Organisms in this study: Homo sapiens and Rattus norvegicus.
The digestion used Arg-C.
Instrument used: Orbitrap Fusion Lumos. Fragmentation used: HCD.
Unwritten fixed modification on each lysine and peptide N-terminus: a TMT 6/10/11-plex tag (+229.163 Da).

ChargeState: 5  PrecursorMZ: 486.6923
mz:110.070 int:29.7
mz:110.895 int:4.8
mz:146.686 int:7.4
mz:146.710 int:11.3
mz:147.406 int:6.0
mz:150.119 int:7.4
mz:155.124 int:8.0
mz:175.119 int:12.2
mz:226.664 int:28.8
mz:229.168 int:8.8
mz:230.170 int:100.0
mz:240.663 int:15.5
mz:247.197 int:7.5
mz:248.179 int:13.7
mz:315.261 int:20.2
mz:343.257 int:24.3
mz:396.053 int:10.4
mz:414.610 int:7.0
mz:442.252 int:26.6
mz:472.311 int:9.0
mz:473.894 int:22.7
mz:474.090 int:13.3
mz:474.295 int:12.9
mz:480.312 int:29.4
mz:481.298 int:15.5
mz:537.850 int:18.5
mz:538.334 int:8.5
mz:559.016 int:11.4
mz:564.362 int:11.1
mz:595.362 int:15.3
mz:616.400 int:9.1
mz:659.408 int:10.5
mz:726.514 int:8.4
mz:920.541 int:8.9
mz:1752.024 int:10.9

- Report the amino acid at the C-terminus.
  Arginine, written R.

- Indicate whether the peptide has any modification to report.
  Modified: yes (oxidation on M3).

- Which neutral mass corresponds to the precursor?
  The m/z less the proton mass (1.00728), all multiplied by 5, is 2428.425 Da.

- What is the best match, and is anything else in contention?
  IHM[Oxidation]QKQDLSKLQTR
Estimated confidence: confident, 99%

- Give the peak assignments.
  imm. H 110.070
y1 175.119
cleaved tag 230.170
b2 2+ 240.663
a1 315.261
b1 343.257
precursor-CH4SO 5+ 473.894
precursor-CH4SO 5+ iso1 474.090
precursor-CH4SO 5+ iso2 474.295
b2 480.312
y6 2+ 481.298
y7 2+ 537.850
y10 3+ 559.016
y8 2+ 595.362

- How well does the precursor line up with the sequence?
  The error is +2.4 ppm, given a calculated m/z of 486.6911.

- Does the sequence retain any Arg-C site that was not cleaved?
  Missed cleavages: none.

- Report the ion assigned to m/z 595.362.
  m/z 595.362 = y8 2+; the last 8 residues (DLSKLQTR), charge 2+.